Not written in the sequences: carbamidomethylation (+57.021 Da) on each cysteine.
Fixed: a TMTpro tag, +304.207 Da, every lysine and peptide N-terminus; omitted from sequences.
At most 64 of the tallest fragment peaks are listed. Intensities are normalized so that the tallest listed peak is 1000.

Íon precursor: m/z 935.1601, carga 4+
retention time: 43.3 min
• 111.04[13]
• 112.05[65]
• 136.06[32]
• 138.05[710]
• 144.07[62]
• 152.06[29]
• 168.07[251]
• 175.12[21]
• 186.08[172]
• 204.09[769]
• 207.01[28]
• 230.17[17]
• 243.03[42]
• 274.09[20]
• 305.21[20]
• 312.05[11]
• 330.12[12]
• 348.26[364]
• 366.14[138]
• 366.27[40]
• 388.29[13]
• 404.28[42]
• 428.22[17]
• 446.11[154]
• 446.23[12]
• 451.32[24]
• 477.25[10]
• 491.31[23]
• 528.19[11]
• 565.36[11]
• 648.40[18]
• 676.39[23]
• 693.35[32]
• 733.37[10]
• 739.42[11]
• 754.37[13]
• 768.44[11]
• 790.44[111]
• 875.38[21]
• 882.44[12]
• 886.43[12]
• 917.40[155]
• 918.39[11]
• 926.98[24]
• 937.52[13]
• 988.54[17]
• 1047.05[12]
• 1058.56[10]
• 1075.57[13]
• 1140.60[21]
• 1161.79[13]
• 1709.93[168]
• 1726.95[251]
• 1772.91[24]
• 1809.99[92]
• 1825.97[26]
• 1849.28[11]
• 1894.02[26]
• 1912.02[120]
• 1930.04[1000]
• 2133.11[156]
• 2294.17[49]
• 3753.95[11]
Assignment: VSGQNPTSSNK carrying about 2011 Da of N-glycan of unsettled composition 0.90
Precursor neutral mass: 3736.611 Da
Assignments:
oxonium HexNAc fragment 138.05
oxonium HexNAc fragment 144.07
oxonium HexNAc-2H2O 168.07
oxonium HexNAc-H2O 186.08
oxonium HexNAc 204.09
tag ion 305.21
oxonium HexHexNAc 366.14
b1 404.28
y1 451.32
b2 491.31
oxonium Hex2HexNAc 528.19
y2 565.36
a4 648.40
b4 676.39
y4 739.42
b5 790.44
y6 937.52
b7 988.54
b8 1075.57
Y0 1726.95
Y1 1930.04
Y2 2133.11

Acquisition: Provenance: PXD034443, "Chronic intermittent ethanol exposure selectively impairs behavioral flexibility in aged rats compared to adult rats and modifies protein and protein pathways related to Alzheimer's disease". Organism(s): Rattus norvegicus. Sample details: material: hippocampus; time: aged (70 weeks old at start); extract: phosphopeptide enrichment; tmt mix: ethanol gavage and water gavage rats; fraction: 11. The digestion used trypsin. Note that the instrument was Q Exactive HF.